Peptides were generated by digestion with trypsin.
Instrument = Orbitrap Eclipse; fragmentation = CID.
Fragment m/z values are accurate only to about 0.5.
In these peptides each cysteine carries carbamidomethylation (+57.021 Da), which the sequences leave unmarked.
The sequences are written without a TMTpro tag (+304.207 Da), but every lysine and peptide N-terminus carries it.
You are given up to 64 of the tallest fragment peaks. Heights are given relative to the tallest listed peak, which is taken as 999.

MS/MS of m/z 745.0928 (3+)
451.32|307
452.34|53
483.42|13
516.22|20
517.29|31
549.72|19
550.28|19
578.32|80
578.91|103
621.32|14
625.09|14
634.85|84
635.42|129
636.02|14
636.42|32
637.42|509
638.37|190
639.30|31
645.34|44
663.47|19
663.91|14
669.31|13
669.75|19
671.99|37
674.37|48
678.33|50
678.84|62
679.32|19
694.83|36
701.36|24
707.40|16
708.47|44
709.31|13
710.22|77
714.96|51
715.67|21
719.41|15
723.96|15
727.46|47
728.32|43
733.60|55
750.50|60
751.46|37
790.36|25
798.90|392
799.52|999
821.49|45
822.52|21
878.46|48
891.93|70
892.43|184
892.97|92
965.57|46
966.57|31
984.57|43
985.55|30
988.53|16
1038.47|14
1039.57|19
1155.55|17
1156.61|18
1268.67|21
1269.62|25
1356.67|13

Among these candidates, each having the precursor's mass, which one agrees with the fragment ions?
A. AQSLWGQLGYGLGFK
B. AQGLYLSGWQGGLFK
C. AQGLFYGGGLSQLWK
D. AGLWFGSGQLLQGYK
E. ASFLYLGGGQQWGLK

Final answer: C, AQGLFYGGGLSQLWK.

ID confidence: almost certain, 99%
Fragment assignments: y1 = 451.32, y2 = 637.42, y3 = 750.50, y4 = 878.46, y5 = 965.57, b4 = 674.37, b5 = 821.49, b6 = 984.57, b9^2+ = 578.32, b10 = 1268.67, b10^2+ = 634.85, b11^2+ = 678.33, b13^2+ = 798.90, b14^2+ = 892.43, y1 M+1 = 452.34, y2 M+1 = 638.37, y3 M+1 = 751.46, b5 M+1 = 822.52, b6 M+1 = 985.55